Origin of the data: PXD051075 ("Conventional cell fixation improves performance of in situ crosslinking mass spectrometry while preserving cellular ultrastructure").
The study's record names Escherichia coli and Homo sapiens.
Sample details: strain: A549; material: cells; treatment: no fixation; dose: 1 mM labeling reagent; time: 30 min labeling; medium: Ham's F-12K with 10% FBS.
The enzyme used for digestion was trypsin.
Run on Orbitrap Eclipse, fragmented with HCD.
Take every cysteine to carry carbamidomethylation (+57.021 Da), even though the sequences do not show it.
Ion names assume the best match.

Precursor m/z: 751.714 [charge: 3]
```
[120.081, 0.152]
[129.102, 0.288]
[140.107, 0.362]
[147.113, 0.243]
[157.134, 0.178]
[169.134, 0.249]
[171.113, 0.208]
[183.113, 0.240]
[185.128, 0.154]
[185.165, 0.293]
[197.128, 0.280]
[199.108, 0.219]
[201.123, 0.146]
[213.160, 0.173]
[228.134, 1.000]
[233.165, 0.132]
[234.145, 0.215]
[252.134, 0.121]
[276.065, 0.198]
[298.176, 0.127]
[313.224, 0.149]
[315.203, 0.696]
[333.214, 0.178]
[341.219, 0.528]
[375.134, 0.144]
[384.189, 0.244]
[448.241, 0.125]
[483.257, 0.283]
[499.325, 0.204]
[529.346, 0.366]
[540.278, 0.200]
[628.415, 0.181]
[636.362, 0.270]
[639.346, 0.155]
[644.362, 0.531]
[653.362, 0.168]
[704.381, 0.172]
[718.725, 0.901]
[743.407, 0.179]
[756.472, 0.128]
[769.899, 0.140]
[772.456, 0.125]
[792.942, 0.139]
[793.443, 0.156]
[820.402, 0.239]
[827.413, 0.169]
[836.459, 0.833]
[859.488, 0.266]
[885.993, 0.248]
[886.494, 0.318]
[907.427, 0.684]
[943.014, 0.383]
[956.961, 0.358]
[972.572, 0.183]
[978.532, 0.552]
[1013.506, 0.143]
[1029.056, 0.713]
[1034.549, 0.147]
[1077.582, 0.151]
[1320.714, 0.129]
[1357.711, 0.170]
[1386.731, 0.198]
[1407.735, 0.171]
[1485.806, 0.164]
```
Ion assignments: 120.081 is imm. F, 129.102 is y1-H2O, 147.113 is y1, 228.134 is b3, 234.145 is y2, 313.224 is a4, 315.203 is y3-H2O, 333.214 is y3, 341.219 is b4, 375.134 is int. VCD, 448.241 is y4, 644.362 is y6, 704.381 is y13++, 769.899 is y14++, 772.456 is y7, 827.413 is y15++, 859.488 is y8, 907.427 is y16++, 956.961 is y17++, 972.572 is y9, 1013.506 is y18++, 1320.714 is y12
Assignment: GAVLVCDMSSNFLSKPVDVSK, 99%
Molecular formula: C97H161N25O32S2; Matched intensity: 38%; Cleavages seen: 15 of 20; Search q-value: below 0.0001; Taxon: Homo sapiens; Neutral mass: 2252.120 Da